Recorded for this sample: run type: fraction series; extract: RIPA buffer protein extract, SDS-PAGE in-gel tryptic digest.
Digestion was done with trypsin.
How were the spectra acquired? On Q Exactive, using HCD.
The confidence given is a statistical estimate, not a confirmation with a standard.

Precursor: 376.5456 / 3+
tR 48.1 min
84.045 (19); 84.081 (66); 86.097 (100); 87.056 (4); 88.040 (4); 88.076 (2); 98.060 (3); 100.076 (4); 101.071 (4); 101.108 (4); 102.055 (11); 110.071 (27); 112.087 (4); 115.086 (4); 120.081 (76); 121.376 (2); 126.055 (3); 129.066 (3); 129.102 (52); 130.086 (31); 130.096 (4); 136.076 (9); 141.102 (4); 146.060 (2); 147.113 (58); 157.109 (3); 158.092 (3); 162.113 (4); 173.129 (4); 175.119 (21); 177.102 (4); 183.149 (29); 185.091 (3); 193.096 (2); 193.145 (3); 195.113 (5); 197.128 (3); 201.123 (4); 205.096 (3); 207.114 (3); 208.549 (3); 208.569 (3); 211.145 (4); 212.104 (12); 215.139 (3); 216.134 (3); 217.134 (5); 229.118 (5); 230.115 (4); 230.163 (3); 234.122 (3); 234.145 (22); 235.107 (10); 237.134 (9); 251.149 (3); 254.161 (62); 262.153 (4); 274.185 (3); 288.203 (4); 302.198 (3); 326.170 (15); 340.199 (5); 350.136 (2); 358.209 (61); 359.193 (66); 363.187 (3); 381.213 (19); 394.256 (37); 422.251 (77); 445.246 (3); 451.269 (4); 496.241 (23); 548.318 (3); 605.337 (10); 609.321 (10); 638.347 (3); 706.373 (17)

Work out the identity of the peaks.
y1 (147.11), y2 (234.15), y3 (381.21), y4 (496.24), y5 (609.32), y6 (706.37), b2 (254.16), b4 (422.25), y1-H2O (129.10), y1-NH3 (130.09), y2-H2O (216.13), b2-NH3 (237.13), b5-H2O(2+) (251.15), a4 (394.26), internal PI-CO (183.15), internal PP (195.11), internal ID-CO (201.12), internal FS-CO (207.11), internal PI (211.15), internal ID (229.12), internal FS (235.11), internal PID (326.17), internal DFS (350.14), K-NH3 immonium (84.08), L/I immonium (86.10), D immonium (88.04), K immonium (101.11), R-NH3 immonium (112.09), F immonium (120.08)

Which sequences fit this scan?
RPPAPIDFSK (very strong)

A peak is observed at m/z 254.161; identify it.
The peak at m/z 254.161 is the ion b2, which here means the first 2 residues (RP), charge 1+.

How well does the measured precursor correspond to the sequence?
The theoretical m/z is 376.5451, which gives an error of +1.3 ppm.

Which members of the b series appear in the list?
b2 and b4.

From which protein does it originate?
LRP chaperone MESD (MESD, A0A674GHE2), residues 70 to 79.